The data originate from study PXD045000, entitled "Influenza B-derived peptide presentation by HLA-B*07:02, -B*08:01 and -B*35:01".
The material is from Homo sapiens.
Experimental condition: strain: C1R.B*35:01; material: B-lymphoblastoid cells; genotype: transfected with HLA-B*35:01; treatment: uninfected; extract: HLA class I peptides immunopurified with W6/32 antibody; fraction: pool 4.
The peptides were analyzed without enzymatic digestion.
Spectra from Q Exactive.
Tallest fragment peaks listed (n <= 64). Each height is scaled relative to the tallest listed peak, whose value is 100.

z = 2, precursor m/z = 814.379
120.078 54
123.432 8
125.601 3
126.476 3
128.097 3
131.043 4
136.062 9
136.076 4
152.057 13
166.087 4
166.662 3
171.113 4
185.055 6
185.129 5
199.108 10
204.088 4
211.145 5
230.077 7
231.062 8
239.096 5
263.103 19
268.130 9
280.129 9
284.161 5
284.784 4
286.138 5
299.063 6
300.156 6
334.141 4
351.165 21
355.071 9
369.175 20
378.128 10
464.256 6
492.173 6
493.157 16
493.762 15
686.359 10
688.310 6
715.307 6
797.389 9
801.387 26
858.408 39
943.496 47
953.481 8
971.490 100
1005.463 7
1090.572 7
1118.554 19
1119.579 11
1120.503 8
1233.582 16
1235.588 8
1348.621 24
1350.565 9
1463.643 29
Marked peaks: 971.490 b9; 120.078 imm(F); 943.496 a9; 858.408 b8; 801.387 b7; 1348.621 b12; 1118.554 b10; 263.103 y2-NH3; 493.157 y4-NH3; 1233.582 b11; 686.359 b6; 378.128 y3-NH3; 280.129 y2; 231.062 internal-DD; 953.481 b9-H2O; 230.077 internal-DN; 1090.572 a10; 492.173 y4-H2O; 211.145 b2; 286.138 internal-DGI; 166.087 y1; 171.113 internal-GI
Best hit: LPFRGDDGIFDDNF
Confidence in the match: 0.99
Mods: none | Formula: C74H102N18O24 | Calculated monoisotopic mass: 1626.7314 Da | Bond coverage: 9 of 13 | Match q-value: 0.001 | From protein: Sorting nexin-3 (SNX3, O60493) | Protein positions: 101-114 | Organism: Homo sapiens | Residues the ladder does not order: L1-P2, F3-D6